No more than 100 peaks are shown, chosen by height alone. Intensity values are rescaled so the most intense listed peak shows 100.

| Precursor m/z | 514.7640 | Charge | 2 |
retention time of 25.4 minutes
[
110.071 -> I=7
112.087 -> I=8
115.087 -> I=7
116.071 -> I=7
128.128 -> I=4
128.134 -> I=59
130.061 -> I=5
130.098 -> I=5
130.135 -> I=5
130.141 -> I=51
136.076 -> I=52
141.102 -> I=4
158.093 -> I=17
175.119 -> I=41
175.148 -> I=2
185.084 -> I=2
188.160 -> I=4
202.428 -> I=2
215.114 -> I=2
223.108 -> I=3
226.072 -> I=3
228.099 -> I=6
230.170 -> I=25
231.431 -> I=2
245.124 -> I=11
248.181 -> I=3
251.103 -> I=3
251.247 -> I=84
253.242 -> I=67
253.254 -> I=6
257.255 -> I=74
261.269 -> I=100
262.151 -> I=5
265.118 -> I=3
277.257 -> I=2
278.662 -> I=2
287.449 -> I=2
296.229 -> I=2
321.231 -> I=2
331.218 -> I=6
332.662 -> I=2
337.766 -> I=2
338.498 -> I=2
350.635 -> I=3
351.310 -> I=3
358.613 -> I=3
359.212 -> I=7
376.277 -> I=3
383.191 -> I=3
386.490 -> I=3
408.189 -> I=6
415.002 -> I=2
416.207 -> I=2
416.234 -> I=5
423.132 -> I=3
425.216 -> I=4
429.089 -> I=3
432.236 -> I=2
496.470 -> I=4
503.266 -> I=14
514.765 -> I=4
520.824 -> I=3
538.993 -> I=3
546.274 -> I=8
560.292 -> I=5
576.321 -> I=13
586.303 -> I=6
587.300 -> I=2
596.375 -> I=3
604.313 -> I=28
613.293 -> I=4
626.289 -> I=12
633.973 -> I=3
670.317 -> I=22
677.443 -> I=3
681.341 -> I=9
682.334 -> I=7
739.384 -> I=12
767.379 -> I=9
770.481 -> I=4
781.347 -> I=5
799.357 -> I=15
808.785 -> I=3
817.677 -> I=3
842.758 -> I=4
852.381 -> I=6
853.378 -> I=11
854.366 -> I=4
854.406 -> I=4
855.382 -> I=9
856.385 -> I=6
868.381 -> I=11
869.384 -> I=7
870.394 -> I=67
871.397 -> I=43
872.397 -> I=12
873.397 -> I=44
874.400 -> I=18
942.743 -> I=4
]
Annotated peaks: 175.119: y1 +R, 262.151: y2 +S, 425.216: y3 +Y, 613.293: y5 +ST, 670.317: y6 +G, 359.212: b1 +(+229.16)-E, 416.234: b2 +G, 503.266: b3 +S, 604.313: b4 +T, 767.379: b5 +Y, 854.406: b6 +S, 158.093: y1-NH3, 245.124: y2-NH3, 408.189: y3-NH3, 586.303: b4-H2O, 331.218: a1, 576.321: a4, 739.384: a5, 514.765: precursor^2, 112.087: R-NH3 immonium, 136.076: Y immonium, 230.170: intact tag, 128.128: reporter, 128.134: reporter, 130.135: reporter, 130.141: reporter
Peptide call: (+229.16)-EGSTYSR (99%)
Mods: a TMT 6/10/11-plex tag on the N-terminus
Molecular formula: C40[13C]4H70N11[15N]O16
Monoisotopic mass: 1027.5137 Da
Mass error: -0.3 ppm
Intensity explained: 35%
From protein: Selenoprotein K (MGAL_10B000665, A0A8B6CWR7)
Protein positions: 49-55
Species: Mytilus galloprovincialis
Neutral mass: 1027.513 Da
Order not fixed by the main ion series: none

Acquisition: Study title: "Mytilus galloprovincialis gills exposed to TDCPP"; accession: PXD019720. The sample under study is from Mytilus galloprovincialis. Conditions of this sample: run type: fraction series; material: gills; mixed conditions: control, solvent control (acetone) and TDCPP 10 µg/L at 7 and 28 days; extract: high pH reversed-phase peptide fraction; fraction: fraction 1. Protease: trypsin. Spectra from LTQ Orbitrap Elite.